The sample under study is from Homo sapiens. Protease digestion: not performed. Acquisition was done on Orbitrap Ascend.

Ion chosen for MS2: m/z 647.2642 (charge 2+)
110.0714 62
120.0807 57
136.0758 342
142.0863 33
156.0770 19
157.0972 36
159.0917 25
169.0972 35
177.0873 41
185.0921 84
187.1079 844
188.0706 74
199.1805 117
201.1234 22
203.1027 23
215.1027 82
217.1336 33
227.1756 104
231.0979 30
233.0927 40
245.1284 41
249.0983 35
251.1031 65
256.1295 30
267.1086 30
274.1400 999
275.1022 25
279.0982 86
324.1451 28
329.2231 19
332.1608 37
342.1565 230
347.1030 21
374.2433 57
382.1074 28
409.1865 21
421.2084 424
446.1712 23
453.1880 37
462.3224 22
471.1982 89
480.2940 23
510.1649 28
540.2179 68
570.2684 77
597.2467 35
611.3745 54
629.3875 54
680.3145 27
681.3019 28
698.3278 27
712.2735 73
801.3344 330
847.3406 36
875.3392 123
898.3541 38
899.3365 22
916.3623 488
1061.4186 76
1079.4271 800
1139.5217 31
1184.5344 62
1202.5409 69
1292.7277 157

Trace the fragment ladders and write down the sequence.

The 2+ precursor at m/z 647.2642 corresponds to a neutral mass of 1292.514 Da.

Here is the y series, read from the C-terminus and starting from water plus a proton (19.018):
y2 342.1565: +323.1387 = a gap, perhaps H + W
y3 471.1982: +129.0417 = E
y4 570.2684: +99.0702 = V
y5 698.3278: +128.0594 = Q
y6 801.3344: +103.0066 = C
y7 916.3623: +115.0279 = D
y8 1079.4271: +163.0648 = Y
How far from the last y ion to MH+? 214.09 = a gap, perhaps D + V

Reading, N- to C-terminus: [gap 214.09]YDCQVE[gap 323.1387] (unresolved stretches are given as masses).

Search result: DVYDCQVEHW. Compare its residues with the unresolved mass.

214.09 = DV (calculated 214.095)
323.1387 = HW (calculated 323.138)
Whole peptide: calculated 1292.513 Da, measured 1292.514.

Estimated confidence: very high
Fragment matches: 110.0714 [immonium H] | 136.0758 [immonium Y] | 159.0917 [immonium W] | 187.1079 [a2] | 215.1027 [b2] | 249.0983 [int. EH-H2O] | 251.1031 [int. YD-CO] | 267.1086 [int. EH] | 279.0982 [int. YD] | 324.1451 [y2-H2O] | 342.1565 [y2] | 347.1030 [int. DCQ] | 382.1074 [int. YDC] | 446.1712 [int. DCQV] | 453.1880 [y3-H2O] | 471.1982 [y3] | 510.1649 [int. YDCQ] | 540.2179 [y8^2+] | 570.2684 [y4] | 680.3145 [y5-H2O] | 681.3019 [y5-NH3] | 698.3278 [y5] | 801.3344 [y6] | 898.3541 [y7-H2O] | 899.3365 [y7-NH3] | 916.3623 [y7] | 1061.4186 [y8-H2O] | 1079.4271 [y8]